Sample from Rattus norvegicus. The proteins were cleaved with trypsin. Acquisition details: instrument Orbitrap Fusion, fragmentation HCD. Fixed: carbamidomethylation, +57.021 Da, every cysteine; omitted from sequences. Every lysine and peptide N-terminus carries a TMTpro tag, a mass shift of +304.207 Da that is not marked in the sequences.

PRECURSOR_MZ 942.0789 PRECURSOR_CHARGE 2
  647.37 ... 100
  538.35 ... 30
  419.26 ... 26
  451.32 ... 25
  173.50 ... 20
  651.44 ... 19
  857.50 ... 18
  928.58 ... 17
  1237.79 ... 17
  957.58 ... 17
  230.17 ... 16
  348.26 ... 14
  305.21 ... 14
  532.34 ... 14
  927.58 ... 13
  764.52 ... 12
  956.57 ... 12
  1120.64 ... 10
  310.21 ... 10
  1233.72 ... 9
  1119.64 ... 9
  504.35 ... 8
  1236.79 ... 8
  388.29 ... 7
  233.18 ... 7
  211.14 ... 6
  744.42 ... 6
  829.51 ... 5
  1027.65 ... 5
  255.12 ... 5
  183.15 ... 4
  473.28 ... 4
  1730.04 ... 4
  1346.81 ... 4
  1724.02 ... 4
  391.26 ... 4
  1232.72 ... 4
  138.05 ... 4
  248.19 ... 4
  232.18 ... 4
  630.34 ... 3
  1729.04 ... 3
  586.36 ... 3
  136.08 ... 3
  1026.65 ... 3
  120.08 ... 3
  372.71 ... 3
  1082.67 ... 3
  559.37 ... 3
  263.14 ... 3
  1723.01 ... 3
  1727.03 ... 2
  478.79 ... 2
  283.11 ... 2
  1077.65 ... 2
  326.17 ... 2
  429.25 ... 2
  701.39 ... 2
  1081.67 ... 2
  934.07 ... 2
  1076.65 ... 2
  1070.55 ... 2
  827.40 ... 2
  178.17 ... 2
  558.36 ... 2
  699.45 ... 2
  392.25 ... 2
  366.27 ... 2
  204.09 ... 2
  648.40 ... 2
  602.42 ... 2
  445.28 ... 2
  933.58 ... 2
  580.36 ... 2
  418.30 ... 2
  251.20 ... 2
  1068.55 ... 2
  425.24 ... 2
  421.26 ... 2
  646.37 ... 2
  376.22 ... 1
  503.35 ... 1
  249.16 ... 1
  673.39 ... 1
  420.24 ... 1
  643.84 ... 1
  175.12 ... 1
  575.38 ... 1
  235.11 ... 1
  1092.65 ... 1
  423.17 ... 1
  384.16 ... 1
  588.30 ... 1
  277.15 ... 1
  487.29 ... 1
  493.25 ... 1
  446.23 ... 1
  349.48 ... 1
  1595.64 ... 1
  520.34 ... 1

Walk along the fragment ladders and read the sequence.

The 2+ precursor at m/z 942.0789 corresponds to a neutral mass of 1882.143 Da.

Starting from water plus a proton (19.018), the y series reads from the C-terminus:
y1 451.32: +432.30 = K(+304.21)
y2 538.35: +87.03 = S
y3 651.44: +113.09 = L/I
y4 764.52: +113.08 = L/I
y5 927.58: +163.06 = Y
y6 1026.65: +99.07 = V
y8 1236.79: +210.14 = possibly L/I + P (order not shown)
Spacing between the final y ion and MH+: 646.36 = an open gap

b ions: N-terminus first, starting mass one proton (1.007):
b1 419.26: +418.25 = N with the terminal +304.21
b2 532.34: +113.08 = L/I
b3 647.37: +115.03 = D
b4 744.42: +97.05 = P
b5 857.50: +113.08 = L/I
b6 956.57: +99.07 = V
b7 1119.64: +163.07 = Y
b8 1232.72: +113.08 = L/I
Mass difference, last b ion to MH+ minus H2O: 632.42 = an open gap

The matching sequence is NLDPLVYLLSK, which has a calculated mass of 1882.142 Da. The ladders do not distinguish L from I.

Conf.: 0.99
Peak assignments: 647.37 = b3, 538.35 = y2, 419.26 = b1, 451.32 = y1, 651.44 = y3, 857.50 = b5, 928.58 = a6, 305.21 = tag ion, 532.34 = b2, 927.58 = y5, 764.52 = y4, 956.57 = b6, 1120.64 = b7 iso1, 310.21 = internal PLV, 1119.64 = b7, 504.35 = a2, 1236.79 = y8, 211.14 = internal PL, 744.42 = b4, 829.51 = a5, 183.15 = internal PL-CO, 473.28 = internal PLVY, 391.26 = a1, 1232.72 = b8, 630.34 = b3-NH3, 586.36 = internal PLVYL, 136.08 = immonium Y, 1026.65 = y6, 263.14 = internal VY, 326.17 = internal LDP, 699.45 = internal PLVYLL, 425.24 = internal DPLV, 376.22 = internal LVY, 249.16 = internal YL-CO, 277.15 = internal YL, 520.34 = y2-H2O